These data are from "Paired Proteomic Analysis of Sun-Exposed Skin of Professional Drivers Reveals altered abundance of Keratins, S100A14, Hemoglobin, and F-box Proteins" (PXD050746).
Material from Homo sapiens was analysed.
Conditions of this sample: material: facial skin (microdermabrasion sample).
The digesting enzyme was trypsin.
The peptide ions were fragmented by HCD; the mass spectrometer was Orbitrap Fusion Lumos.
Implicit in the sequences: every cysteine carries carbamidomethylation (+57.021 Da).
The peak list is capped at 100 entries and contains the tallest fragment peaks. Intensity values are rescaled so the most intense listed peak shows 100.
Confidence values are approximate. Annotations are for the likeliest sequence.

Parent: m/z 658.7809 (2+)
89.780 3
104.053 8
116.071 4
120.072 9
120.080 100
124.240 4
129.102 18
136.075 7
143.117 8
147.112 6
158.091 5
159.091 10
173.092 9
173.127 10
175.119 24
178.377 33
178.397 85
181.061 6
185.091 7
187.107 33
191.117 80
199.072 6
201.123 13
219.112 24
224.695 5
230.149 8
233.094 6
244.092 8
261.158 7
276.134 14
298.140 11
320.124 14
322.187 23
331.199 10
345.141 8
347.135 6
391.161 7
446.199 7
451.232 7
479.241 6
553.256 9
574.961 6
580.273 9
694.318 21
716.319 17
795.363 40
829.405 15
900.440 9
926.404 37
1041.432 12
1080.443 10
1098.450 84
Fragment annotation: y1 +R (175.119), y2 +F (322.187), y3 +E (451.232), y4 +E (580.273), y5 +N (694.318), y6 +T (795.363), y7 +M (926.404), y8 +D (1041.432), y9 +G (1098.450), b2 +AF (219.112), b3 +G (276.134), b4 +D (391.161), y1-NH3 (158.091), y9-H2O (1080.443), a2 (191.117), internal MT (233.094), internal NE (244.092), internal FGD (320.124), internal TNE (345.141), Imm-M (104.053), Imm-F (120.080)
Putative IDs: {"AFGDMTNEEFR": "99%"}
PTMs: none
Mass error: -2.3 ppm
Share of listed intensity explained: 58%
Backbone bonds with an ion: 9 of 10
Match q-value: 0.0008
Protein match: Cathepsin L2 (CTSV, O60911)
Protein positions: 79-89
Taxon: Homo sapiens
Neutral mass: 1315.547 Da
Peptide ends: one end was not made by the enzyme
Residues the ladder does not order: A1-F2